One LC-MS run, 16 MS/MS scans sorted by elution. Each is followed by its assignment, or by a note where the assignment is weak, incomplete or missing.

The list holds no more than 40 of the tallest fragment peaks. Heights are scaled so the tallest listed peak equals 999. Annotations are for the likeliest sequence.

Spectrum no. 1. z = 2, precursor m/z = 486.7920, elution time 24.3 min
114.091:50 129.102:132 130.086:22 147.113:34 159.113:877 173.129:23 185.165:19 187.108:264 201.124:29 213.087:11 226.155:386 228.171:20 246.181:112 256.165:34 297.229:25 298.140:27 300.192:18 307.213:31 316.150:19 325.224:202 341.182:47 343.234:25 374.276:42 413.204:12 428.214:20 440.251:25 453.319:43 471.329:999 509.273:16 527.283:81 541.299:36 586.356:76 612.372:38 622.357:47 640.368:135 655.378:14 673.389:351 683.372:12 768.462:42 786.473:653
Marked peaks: y4 at 471.33 | a2 at 159.11 | y7 at 786.47 | PK internal at 226.16 | y6 at 673.39 | b2 at 187.11 | PKV internal at 325.22 | y1-H2O at 129.10 | y2 at 246.18 | y5 at 586.36 | DPK internal at 341.18 | y4-H2O at 453.32 | y7-H2O at 768.46 | y3 at 374.28 | y1 at 147.11 | LS internal at 201.12 | LSD-H2O internal at 298.14 | DPKV internal at 440.25 | LS-CO internal at 173.13 | y1-NH3 at 130.09 | SDPK internal at 428.21 | y2-H2O at 228.17 | LSD internal at 316.15 | b3 at 300.19 | y6-H2O at 655.38 | LSDP internal at 413.20 | DP internal at 213.09
Potential peptides:
  SVLSDPKVK: very strong, 99%
Modifications: none | Molecular formula: C43H77N11O14 | Mass error: +4.4 ppm | Source protein: Dihydropyrimidine dehydrogenase [NADP(+)] (DPYD, Q12882) | Neutral mass: 971.569 Da

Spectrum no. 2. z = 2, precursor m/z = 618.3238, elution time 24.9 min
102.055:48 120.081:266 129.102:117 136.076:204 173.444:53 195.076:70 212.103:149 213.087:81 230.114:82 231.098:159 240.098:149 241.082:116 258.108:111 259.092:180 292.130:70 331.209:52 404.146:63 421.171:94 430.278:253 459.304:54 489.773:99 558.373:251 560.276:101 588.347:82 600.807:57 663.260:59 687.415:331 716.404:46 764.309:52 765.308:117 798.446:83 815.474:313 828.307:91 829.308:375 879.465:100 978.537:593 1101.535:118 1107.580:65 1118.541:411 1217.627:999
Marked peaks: y8 at 978.54 | y6 at 687.42 | y7 at 815.47 | y4 at 430.28 | y5 at 558.37 | immonium Y at 136.08 | b2-H2O at 240.10 | b9-NH3 at 1101.54 | b2-NH3 at 241.08 | b2 at 258.11 | y8^2 at 489.77 | b3 at 421.17 | y7-NH3 at 798.45 | a2 at 230.11 | YQ internal at 292.13 | y9 at 1107.58 | b3-NH3 at 404.15 | immonium E at 102.06
Potential peptides:
  QEYQEKGVRV: very strong, 99%
Modifications: none | Molecular formula: C53H86N16O18 | Mass error: +2.0 ppm | Source protein: Actin-related protein 2 (ACTR2, P61160) | Neutral mass: 1234.633 Da

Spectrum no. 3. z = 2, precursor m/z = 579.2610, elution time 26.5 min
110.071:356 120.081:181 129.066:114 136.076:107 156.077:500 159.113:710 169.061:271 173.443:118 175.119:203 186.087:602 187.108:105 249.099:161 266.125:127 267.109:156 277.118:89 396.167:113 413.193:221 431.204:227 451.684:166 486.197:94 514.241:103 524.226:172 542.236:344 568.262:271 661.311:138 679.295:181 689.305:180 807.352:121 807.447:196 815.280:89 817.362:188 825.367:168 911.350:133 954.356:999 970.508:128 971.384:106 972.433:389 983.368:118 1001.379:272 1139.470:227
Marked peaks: b2 at 186.09 | y1 at 156.08 | y7 at 972.43 | immonium H at 110.07 | y8-NH3^2 at 542.24 | y4 at 568.26 | b2-NH3 at 169.06 | y3 at 431.20 | y3-H2O at 413.19 | y5-NH3 at 679.30 | immonium F at 120.08 | y6 at 825.37 | y2-NH3 at 267.11 | y2-H2O at 266.13 | y6-H2O at 807.35 | FE internal at 277.12
Potential peptides:
  GQFEQHFQH: very strong, 99%
Modifications: none | Molecular formula: C52H68N16O15 | Mass error: +2.1 ppm | Source protein: Protein FAM98A (FAM98A, Q8NCA5) | Neutral mass: 1156.507 Da

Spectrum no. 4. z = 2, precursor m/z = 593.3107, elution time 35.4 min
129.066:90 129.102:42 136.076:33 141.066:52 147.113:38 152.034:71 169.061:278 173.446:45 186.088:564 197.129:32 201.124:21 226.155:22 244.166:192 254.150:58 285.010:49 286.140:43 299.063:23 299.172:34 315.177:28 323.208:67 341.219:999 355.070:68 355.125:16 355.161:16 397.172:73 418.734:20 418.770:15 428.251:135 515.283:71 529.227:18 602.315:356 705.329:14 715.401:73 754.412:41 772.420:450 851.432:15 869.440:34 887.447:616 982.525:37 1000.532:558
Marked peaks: y3 at 341.22 | y9 at 887.45 | b2 at 186.09 | y10 at 1000.53 | y8 at 772.42 | y6 at 602.32 | b2-NH3 at 169.06 | y2 at 244.17 | y4 at 428.25 | y7 at 715.40 | b4-NH3 at 397.17 | y5 at 515.28 | y3-H2O at 323.21 | LDG internal at 286.14 | y1-H2O at 129.10 | y8-H2O at 754.41 | y1 at 147.11 | y10-H2O at 982.53 | b3 at 299.17 | y9-H2O at 869.44 | y2-H2O at 226.16 | LS internal at 201.12
Potential peptides:
  GQLDGLSSSPPK: very strong, 99%
Modifications: none | Molecular formula: C50H84N14O19 | Mass error: +2.6 ppm | Source protein: UBX domain-containing protein 7 (UBXN7, O94888) | Neutral mass: 1184.607 Da

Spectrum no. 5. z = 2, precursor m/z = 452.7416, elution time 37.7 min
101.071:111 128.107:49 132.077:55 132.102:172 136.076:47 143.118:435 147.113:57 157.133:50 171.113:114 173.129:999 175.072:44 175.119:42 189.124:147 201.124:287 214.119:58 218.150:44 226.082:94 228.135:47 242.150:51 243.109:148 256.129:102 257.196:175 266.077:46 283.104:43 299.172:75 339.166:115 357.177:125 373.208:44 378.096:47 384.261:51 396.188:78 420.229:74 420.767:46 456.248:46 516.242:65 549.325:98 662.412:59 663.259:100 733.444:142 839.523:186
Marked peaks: a2 at 173.13 | b2 at 201.12 | y1 at 132.10 | y2 at 189.12 | b4-H2O at 357.18 | y2-H2O at 171.11 | immonium Q at 101.07 | y3-H2O at 299.17 | b5-H2O at 456.25 | VSSV internal at 373.21
Potential peptides:
  TVSSVNQGL: strong, 90%
Modifications: none | Molecular formula: C37H65N11O15 | Mass error: +2.7 ppm | Source protein: Mucin-16 (MUC16, Q8WXI7) | Neutral mass: 903.469 Da

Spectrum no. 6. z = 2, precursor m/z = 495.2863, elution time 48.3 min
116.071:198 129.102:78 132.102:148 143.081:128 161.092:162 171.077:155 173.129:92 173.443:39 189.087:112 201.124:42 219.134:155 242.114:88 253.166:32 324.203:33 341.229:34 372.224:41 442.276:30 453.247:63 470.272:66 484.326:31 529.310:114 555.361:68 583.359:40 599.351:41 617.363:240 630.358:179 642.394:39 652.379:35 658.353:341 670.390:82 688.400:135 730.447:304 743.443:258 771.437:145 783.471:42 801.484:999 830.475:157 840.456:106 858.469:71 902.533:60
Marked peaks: y7 at 801.48 | b6 at 658.35 | y6 at 730.45 | a7 at 743.44 | y5 at 617.36 | a6 at 630.36 | a2 at 161.09 | a8 at 830.48 | y2 at 219.13 | b2-H2O at 171.08 | y1 at 132.10 | b7 at 771.44 | b5 at 529.31 | b2 at 189.09 | b8-H2O at 840.46 | b3-H2O at 242.11 | b8 at 858.47 | AIRE internal at 470.27 | y8 at 902.53 | y2-H2O at 201.12 | y7-H2O at 783.47 | y5-H2O at 599.35 | AIR internal at 341.23 | TAIR internal at 442.28
Potential peptides:
  STAIREISL: very strong, 99%
Modifications: none | Molecular formula: C42H76N12O15 | Mass error: +2.8 ppm | Neutral mass: 988.558 Da

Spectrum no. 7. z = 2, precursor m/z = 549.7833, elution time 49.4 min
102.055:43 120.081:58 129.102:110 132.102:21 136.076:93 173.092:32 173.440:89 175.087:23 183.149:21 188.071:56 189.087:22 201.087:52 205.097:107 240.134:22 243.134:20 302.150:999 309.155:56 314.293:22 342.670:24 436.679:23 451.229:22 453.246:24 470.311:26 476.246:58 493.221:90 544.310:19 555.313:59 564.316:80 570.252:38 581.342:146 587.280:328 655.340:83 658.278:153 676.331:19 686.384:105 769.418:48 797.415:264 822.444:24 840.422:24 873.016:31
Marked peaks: y2 at 302.15 | b6 at 587.28 | b8 at 797.42 | y1 at 205.10 | a8 at 769.42 | immonium E at 102.06 | b6-NH3 at 570.25 | b7^2 at 342.67 | a2 at 189.09
Potential peptides:
  SEKGGQPLPW: strong, 90%
Modifications: none | Molecular formula: C50H75N13O15 | Mass error: +1.4 ppm | Source protein: Gametogenetin-binding protein 2 (GGNBP2, Q9H3C7) | Neutral mass: 1097.552 Da

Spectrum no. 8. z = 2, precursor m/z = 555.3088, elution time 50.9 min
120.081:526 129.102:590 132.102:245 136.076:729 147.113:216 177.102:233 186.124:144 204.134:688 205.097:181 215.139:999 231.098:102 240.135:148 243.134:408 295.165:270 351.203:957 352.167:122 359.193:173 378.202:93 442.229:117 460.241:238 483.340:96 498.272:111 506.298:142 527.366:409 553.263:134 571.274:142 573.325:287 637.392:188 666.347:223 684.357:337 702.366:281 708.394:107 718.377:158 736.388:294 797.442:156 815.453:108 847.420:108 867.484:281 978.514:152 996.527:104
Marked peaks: a2 at 215.14 | immonium Y at 136.08 | b2 at 243.13 | b6-H2O at 684.36 | b6 at 702.37 | y7 at 867.48 | y2 at 295.17 | y1 at 132.10 | TEKT internal at 460.24 | y5 at 637.39 | TEK internal at 359.19 | b7-H2O at 797.44 | b8 at 978.51 | KTLY internal at 506.30 | b7 at 815.45 | y8 at 996.53 | TLY internal at 378.20
Potential peptides:
  IETEKTLYL: very strong, 99%
Modifications: none | Molecular formula: C51H84N10O17 | Mass error: +1.3 ppm | Neutral mass: 1108.603 Da

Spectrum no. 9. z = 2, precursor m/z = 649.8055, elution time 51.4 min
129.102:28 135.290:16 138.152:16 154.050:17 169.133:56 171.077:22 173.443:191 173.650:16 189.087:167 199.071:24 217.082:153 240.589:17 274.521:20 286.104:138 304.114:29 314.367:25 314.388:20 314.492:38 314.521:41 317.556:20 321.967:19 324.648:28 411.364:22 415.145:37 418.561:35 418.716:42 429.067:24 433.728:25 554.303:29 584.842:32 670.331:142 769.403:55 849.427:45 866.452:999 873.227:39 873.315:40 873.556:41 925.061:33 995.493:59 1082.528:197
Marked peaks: y7 at 866.45 | y9 at 1082.53 | a2 at 189.09 | b2 at 217.08 | y5 at 670.33 | b3-H2O at 286.10 | y8 at 995.49 | y6 at 769.40 | y7-NH3 at 849.43 | b4-H2O at 415.15 | PVNSR internal at 554.30 | b3 at 304.11 | y7^2 at 433.73 | b2-H2O at 199.07
Potential peptides:
  SESEPVNSRFF: very strong, 99%
Modifications: none | Molecular formula: C57H83N15O20 | Mass error: +2.0 ppm | Source protein: Protocadherin Fat 4 (FAT4, Q6V0I7) | Neutral mass: 1297.596 Da

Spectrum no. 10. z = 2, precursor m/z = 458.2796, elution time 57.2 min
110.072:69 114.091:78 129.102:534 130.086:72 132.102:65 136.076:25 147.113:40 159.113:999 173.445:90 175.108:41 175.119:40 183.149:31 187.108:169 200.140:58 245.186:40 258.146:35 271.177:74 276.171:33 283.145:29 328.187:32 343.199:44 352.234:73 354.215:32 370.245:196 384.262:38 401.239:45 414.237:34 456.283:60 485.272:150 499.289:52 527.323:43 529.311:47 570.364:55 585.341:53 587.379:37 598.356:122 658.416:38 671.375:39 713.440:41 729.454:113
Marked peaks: b5 at 485.27 | b6 at 598.36 | y1-H2O at 114.09 | y1 at 132.10 | a6 at 570.36 | b7^2 at 343.20 | y7 at 658.42 | y6 at 587.38 | b2 at 258.15
Potential peptides:
  KEAGVLSVL: strong, 90%
Modifications: none | Molecular formula: C41H74N10O13 | Mass error: +1.1 ppm | Source protein: Copper-transporting ATPase 2 (ATP7B, P35670) | Neutral mass: 914.545 Da

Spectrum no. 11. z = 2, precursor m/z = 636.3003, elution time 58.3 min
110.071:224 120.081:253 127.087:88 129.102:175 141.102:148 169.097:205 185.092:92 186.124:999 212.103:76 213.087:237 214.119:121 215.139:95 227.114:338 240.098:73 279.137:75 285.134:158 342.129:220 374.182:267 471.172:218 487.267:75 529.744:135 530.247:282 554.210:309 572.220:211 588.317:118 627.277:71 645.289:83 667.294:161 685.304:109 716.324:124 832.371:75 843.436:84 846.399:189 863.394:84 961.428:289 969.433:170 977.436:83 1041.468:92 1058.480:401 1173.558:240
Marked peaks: a2 at 186.12 | y9 at 1058.48 | y2 at 227.11 | y8 at 961.43 | y3 at 374.18 | immonium F at 120.08 | PD internal at 213.09 | immonium H at 110.07 | PDE internal at 342.13 | PDEE internal at 471.17 | PDEET internal at 572.22 | y7 at 846.40 | FH internal at 285.13 | y9^2 at 529.74 | b2 at 214.12 | y5 at 588.32 | PDEETI internal at 685.30 | TI internal at 215.14 | PD-CO internal at 185.09 | y4 at 487.27
Potential peptides:
  NVPDEETIFHA: very strong, 99%
Modifications: none | Molecular formula: C56H82N14O20 | Mass error: +2.4 ppm | Neutral mass: 1270.586 Da

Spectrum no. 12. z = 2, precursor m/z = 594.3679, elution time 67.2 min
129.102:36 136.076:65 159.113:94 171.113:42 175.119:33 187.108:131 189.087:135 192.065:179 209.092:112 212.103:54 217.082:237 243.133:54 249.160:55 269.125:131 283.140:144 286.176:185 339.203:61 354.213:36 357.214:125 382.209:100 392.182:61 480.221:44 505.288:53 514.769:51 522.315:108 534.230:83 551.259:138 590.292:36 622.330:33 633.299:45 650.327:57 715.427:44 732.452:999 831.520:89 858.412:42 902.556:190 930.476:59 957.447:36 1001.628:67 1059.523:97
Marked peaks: y6 at 732.45 | y8 at 902.56 | b3 at 286.18 | b2 at 187.11 | b4 at 357.21 | y4 at 522.32 | a2 at 159.11 | y7 at 831.52 | y9 at 1001.63 | b4-H2O at 339.20 | y4-NH3 at 505.29 | y6-NH3 at 715.43 | VA internal at 171.11 | y1 at 175.12
Potential peptides:
  SVVAVPLPLHR: very strong, 99%
Modifications: none | Molecular formula: C55H94N16O13 | Mass error: +2.2 ppm | Source protein: Alpha-2-HS-glycoprotein (AHSG, P12763) | Neutral mass: 1186.721 Da

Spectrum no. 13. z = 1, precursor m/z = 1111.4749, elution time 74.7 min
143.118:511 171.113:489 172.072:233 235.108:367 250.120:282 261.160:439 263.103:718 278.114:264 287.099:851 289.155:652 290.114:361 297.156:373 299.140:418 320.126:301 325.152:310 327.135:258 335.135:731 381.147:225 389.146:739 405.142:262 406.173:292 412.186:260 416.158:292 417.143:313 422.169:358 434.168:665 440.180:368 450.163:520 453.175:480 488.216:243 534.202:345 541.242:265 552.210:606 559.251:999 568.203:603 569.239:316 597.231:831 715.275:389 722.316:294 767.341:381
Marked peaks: a2 at 143.12 | b2 at 171.11 | b7 at 767.34 | y2-H2O at 327.14
Potential peptides:
  AVFDGNYYY: moderate, 80%
  MEQYANNLE: very weak, 5%
Neutral mass: 1110.468 Da

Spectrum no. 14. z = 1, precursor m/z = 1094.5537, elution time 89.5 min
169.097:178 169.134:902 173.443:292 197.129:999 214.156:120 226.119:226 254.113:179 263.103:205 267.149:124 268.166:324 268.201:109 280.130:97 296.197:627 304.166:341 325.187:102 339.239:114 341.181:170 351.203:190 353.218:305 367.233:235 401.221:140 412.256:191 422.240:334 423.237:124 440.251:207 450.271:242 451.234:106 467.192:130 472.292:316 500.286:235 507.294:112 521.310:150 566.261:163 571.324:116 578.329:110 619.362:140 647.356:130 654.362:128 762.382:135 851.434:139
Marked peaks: b5-H2O at 422.24 | b5 at 440.25 | a5 at 412.26 | b4 at 341.18 | b6-H2O at 521.31 | y8 at 851.43 | b7-H2O at 578.33
Potential peptides:
  ATAPVVGFFDA: strong, 90%
Modifications: none | Molecular formula: C52H75N11O15 | Mass error: +1.8 ppm | Source protein: Polypeptide N-acetylgalactosaminyltransferase 9 (GALNT9, Q9HCQ5) | Neutral mass: 1093.546 Da

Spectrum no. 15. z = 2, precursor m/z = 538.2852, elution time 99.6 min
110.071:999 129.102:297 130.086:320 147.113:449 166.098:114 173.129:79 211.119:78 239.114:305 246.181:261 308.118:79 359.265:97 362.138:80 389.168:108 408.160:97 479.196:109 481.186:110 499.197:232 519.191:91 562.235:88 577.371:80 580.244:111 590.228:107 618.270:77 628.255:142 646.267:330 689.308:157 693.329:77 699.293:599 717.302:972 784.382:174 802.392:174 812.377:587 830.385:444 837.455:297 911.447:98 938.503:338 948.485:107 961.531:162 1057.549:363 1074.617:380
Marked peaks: immonium H at 110.07 | b6 at 717.30 | b6-H2O at 699.29 | b7-H2O at 812.38 | y1 at 147.11 | b7 at 830.39 | y8 at 938.50 | b5 at 646.27 | y1-NH3 at 130.09 | b2 at 239.11 | y1-H2O at 129.10 | y7 at 837.46 | y2 at 246.18 | b4 at 499.20 | a7 at 802.39 | a6 at 689.31 | b5-H2O at 628.26 | b4-H2O at 481.19 | MEFA internal at 479.20 | b8-H2O at 911.45 | MEF internal at 408.16 | y3 at 359.27 | y5 at 577.37 | TME internal at 362.14 | a2 at 211.12 | a5 at 618.27
Potential peptides:
  HTMEFALVK: very strong, 99%
Modifications: none | Molecular formula: C49H78N12O13S | Mass error: +2.5 ppm | Source protein: Necdin (NDN, Q99608) | Neutral mass: 1074.556 Da

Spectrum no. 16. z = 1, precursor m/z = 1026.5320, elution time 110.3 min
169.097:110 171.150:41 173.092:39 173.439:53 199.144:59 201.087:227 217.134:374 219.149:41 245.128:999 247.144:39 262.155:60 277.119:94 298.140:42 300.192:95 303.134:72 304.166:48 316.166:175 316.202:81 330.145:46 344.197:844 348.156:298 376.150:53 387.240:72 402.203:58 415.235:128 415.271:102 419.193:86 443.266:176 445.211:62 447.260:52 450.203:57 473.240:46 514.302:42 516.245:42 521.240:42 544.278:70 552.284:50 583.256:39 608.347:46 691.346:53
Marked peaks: b3 at 348.16 | b2 at 201.09 | b4 at 419.19 | y5 at 608.35 | b5 at 516.25 | y2-H2O at 247.14 | a2 at 173.09
Potential peptides:
  AEFAPFVVF: strong, 90%
Modifications: none | Molecular formula: C53H71N9O12 | Mass error: +2.4 ppm | Source protein: Peripheral plasma membrane protein CASK (CASK, O14936) | Neutral mass: 1025.525 Da

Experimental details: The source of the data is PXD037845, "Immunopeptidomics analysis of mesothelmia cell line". Sample organism: Homo sapiens. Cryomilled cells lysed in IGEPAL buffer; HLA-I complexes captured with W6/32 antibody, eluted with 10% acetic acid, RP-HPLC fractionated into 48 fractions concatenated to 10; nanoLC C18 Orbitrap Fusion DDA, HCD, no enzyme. No protease was used to prepare these peptides. Acquisition was done on Orbitrap Fusion.